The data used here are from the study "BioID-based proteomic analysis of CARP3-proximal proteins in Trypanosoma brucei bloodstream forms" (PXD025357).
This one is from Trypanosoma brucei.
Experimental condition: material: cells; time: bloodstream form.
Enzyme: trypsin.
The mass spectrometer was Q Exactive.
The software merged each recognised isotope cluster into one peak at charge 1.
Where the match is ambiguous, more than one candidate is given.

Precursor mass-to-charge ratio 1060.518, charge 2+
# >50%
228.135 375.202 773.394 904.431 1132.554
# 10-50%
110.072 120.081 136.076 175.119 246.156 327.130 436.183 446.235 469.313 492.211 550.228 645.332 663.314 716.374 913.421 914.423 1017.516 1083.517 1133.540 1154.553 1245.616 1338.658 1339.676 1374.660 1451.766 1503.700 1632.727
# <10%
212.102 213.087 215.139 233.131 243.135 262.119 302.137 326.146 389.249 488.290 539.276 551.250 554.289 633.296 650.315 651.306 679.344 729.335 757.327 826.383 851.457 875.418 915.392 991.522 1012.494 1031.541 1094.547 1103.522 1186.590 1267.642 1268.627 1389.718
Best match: LNFLEEELDIMGAAQAEAR
Conf.: almost certain
Mods: none | Elemental formula: C91H146N24O32S | Share of listed intensity explained: 58% | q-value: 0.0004 | Protein: ATP-binding cassette protein, putative (Tb10.329.0040, Q389P2) | Position in protein: 187-205 | Residues the ladder does not order: L1-N2, A14-Q15, A16-E17
Peak identities: imm. F (120.081) | y1 (175.119) | internal LE-28 (215.139) | b2 (228.135) | internal LE (243.135) | y2 (246.156) | internal NF (262.119) | b3 (375.202) | y4 (446.235) | b4 (488.290) | y6 (645.332) | y7 (716.374) | b6-17 (729.335) | y8 (773.394) | b7 (875.418) | y9 (904.431) | y10 (1017.516) | b9 (1103.522) | y11 (1132.554) | y12 (1245.616) | y13 (1374.660) | y14 (1503.700) | y15 (1632.727)